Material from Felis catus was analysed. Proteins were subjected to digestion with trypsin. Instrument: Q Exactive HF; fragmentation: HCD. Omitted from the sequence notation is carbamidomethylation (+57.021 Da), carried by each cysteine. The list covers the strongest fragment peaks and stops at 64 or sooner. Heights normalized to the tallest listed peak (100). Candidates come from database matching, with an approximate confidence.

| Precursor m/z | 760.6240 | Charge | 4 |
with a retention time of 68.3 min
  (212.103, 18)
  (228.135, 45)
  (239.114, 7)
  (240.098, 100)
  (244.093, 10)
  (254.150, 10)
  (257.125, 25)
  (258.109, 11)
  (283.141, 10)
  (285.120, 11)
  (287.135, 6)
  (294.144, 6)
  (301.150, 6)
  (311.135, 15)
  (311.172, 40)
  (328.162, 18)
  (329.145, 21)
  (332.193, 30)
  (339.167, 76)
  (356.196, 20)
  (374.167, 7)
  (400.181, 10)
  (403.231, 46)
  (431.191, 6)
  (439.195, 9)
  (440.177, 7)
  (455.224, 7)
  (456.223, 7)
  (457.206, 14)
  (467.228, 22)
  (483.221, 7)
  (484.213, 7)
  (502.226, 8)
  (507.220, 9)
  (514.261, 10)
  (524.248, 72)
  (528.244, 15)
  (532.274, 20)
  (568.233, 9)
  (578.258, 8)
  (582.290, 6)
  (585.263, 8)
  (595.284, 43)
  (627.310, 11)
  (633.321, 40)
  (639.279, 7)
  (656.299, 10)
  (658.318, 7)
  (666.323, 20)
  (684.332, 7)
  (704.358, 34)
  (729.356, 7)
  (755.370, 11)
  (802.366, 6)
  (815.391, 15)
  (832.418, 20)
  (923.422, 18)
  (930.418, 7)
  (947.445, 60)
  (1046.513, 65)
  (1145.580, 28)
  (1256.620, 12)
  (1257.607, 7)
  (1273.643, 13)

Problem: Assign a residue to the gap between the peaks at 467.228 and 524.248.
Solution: The gap is 57.020, which matches glycine (G), residue mass 57.021.

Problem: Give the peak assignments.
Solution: {"a2": 212.10, "internal-QV": 228.14, "b2": 240.10, "internal-DQ": 244.09, "internal-QQ": 257.13, "internal-QE": 258.11, "internal-QAT-H2O": 283.14, "internal-SAQ": 287.14, "internal-QAT": 301.15, "internal-AQE-H2O": 311.14, "a3": 311.17, "internal-AQQ": 328.16, "internal-AQE": 329.15, "y3": 332.19, "b3": 339.17, "internal-QVQ": 356.20, "internal-SSAQ": 374.17, "internal-AAQE": 400.18, "y4": 403.23, "b4": 467.23, "b5-NH3": 507.22, "y5-H2O": 514.26, "b5": 524.25, "y5": 532.27, "b6-NH3": 578.26, "b6": 595.28, "y6": 633.32, "b7": 666.32, "y7": 704.36, "y8-NH3": 815.39, "y8": 832.42, "b9": 923.42, "y9-NH3": 930.42, "y9": 947.45, "y10": 1046.51, "y11": 1145.58, "y12-NH3": 1256.62, "y12": 1273.64}

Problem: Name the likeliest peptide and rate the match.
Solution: [-17.0265]-QQVQGAAQEAVTAAGSSAQQVVDQATEAGQK (prob. 99%)

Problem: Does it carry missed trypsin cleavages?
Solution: Zero.